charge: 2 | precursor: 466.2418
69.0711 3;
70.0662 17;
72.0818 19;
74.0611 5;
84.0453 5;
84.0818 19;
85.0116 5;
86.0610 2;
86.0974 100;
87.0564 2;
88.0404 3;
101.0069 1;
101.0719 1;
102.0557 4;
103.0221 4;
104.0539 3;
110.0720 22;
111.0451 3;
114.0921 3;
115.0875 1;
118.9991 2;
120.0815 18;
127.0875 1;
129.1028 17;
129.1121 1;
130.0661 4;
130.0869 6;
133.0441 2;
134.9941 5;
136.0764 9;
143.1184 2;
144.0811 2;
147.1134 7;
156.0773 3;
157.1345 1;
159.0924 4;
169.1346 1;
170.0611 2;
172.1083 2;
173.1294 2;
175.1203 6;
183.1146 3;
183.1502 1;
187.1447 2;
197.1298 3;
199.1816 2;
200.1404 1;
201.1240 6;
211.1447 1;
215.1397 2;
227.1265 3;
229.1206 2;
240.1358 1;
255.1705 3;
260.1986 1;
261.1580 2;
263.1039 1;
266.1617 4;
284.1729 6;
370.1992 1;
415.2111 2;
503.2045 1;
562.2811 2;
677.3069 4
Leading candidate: [Formyl]-ILDFMHK, 0.70
Annotated peaks:
- 86.0974: imm L/I
- 110.0720: imm H
- 84.0818: imm K-NH3
- 120.0815: imm F
- 129.1028: y1-H2O
- 147.1134: y1
- 284.1729: y2
- 130.0869: y1-NH3
- 201.1240: internal-LD-CO
- 677.3069: y5
- 266.1617: y2-H2O
- 88.0404: imm D
- 104.0539: imm M
- 114.0921: a1
- 255.1705: b2
- 562.2811: y4
- 229.1206: internal-LD
- 415.2111: y3
- 370.1992: b3
- 263.1039: internal-DF

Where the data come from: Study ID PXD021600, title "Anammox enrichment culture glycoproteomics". Organisms in this study: Candidatus Kuenenia stuttgartensis and Candidatus Brocadia sapporoensis. Recorded for this sample: material: enrichment culture biomass. Digestion was done with trypsin. The fragmentation method was HCD, and the measurements were made on Q Exactive.